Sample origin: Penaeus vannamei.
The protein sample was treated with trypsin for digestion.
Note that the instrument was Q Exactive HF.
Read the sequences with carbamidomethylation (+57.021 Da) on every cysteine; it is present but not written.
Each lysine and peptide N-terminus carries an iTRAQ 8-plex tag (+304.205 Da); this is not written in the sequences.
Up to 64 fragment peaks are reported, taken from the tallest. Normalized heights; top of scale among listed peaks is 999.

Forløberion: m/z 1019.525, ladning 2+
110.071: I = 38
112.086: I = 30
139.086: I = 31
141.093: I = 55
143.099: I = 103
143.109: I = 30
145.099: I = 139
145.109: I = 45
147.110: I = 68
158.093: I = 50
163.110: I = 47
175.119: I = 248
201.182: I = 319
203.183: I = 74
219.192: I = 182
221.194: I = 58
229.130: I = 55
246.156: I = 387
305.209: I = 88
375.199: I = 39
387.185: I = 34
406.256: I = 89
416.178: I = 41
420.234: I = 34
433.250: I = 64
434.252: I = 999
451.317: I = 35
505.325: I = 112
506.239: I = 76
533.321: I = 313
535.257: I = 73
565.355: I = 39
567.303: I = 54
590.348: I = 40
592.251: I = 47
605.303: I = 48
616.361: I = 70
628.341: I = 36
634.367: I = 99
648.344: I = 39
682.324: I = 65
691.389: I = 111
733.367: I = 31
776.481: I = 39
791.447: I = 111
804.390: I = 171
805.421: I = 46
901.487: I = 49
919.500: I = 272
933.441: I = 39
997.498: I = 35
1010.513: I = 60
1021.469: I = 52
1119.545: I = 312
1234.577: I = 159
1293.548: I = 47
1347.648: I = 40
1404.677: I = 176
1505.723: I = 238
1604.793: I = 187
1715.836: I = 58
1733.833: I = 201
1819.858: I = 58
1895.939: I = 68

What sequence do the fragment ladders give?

The neutral mass of the precursor (m/z 1019.525, 2+) is 2037.035 Da.

y-ion series, C-terminus onward, starting at 19.018 (water plus a proton):
y1 175.119: +156.101 = R
y2 246.156: +71.037 = A
y3 375.199: +129.043 = E
y4 506.239: +131.040 = M
y5 605.303: +99.064 = V
y6 733.367: +128.064 = Q
y7 804.390: +71.023 = A
y8 933.441: +129.051 = E
y10 1119.545: +186.104 = a gap that fits S + V (order open)
y11 1234.577: +115.032 = D
y12 1347.648: +113.071 = L/I
y13 1404.677: +57.029 = G
y14 1505.723: +101.046 = T
y15 1604.793: +99.070 = V
Taking the last y ion from MH+ leaves 433.25 = E with the terminal +304.21

Series: b; read from: N-terminus; start: a proton (1.007):
b1 434.252: +433.245 = E with the terminal +304.21
b2 533.321: +99.069 = V
b3 634.367: +101.046 = T
b4 691.389: +57.022 = G
b6 919.500: +228.111 = a gap that fits D + L/I, or E + V, or M + P (order open)

Reading, N- to C-terminus: EVTGLD[186.104]EAQVMEAR (unresolved stretches are given as masses). Read L as L or I.

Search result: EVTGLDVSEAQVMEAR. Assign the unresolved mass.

186.104: VS, 186.100 by calculation
The whole peptide comes to 2037.036 Da, against 2037.035 measured.

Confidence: very strong
Interpreted peaks: 434.252 -> b1, 246.156 -> y2, 533.321 -> b2, 1119.545 -> y10, 919.500 -> b6, 175.119 -> y1, 1505.723 -> y14, 1604.793 -> y15, 1404.677 -> y13, 804.390 -> y7, 1234.577 -> y11, 505.325 -> a2, 691.389 -> b4, 634.367 -> b3, 406.256 -> a1, 506.239 -> y4, 616.361 -> b3-H2O, 1010.513 -> parent-H2O^2, 229.130 -> y2-NH3, 158.093 -> y1-NH3, 901.487 -> b6-H2O, 605.303 -> y5, 416.178 -> internal-SEAQ, 1347.648 -> y12, 933.441 -> y8, 375.199 -> y3, 387.185 -> internal-TGLD, 733.367 -> y6, 112.086 -> Imm-R-NH3